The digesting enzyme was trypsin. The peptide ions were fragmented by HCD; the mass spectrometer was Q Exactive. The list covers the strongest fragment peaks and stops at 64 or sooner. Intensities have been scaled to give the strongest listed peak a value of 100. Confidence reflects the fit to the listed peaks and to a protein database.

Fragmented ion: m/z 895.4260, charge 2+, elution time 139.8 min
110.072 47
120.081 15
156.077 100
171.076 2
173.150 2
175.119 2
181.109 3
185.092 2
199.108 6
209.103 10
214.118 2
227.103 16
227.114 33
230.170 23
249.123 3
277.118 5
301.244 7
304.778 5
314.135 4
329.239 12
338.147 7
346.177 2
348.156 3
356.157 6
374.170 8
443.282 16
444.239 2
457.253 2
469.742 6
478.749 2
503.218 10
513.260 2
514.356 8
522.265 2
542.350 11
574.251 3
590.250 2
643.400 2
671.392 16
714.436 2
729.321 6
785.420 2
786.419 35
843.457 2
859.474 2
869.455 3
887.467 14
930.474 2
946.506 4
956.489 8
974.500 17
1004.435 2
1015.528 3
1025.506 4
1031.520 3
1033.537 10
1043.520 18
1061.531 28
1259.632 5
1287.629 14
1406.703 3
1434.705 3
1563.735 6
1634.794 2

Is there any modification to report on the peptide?
Yes. Present: a TMT 6/10/11-plex tag on the N-terminus.

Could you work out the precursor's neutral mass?
1788.837 Da; that is (m/z − 1.00728) times 2.

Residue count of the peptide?
It contains 14 residues.

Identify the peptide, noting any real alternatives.
[TMT6plex]-VNVEDTSSPEFEAH [almost certain, 99%]

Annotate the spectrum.
y1 at 156.077; y2 at 227.114; y3 at 356.157; y6 at 729.321; y9 at 1004.435; b1 at 329.239; b2 at 443.282; b3 at 542.350; b4 at 671.392; b5 at 786.419; b6 at 887.467; b7 at 974.500; b8 at 1061.531; b10 at 1287.629; b11 at 1434.705; b12 at 1563.735; y2-H2O at 209.103; y3-H2O at 338.147; b6-H2O at 869.455; b7-H2O at 956.489; b8-H2O at 1043.520; a1 at 301.244; a3 at 514.356; a4 at 643.400; a6 at 859.474; a7 at 946.506; a8 at 1033.537; a10 at 1259.632; a11 at 1406.703; SP internal at 185.092; PE-CO internal at 199.108; NV internal at 214.118; PE internal at 227.103; EF-CO internal at 249.123; EF internal at 277.118; SPE internal at 314.135; FEA internal at 348.156; PEF internal at 374.170; PEFEA internal at 574.251; immonium H at 110.072; immonium F at 120.081; tag ion at 230.170

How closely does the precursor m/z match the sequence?
theoretical_mz=895.4257; error=+0.3 ppm.

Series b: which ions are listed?
b1, b2, b3, b4, b5, b6, b7, b8, b10, b11 and b12.

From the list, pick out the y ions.
y1, y2, y3, y6 and y9.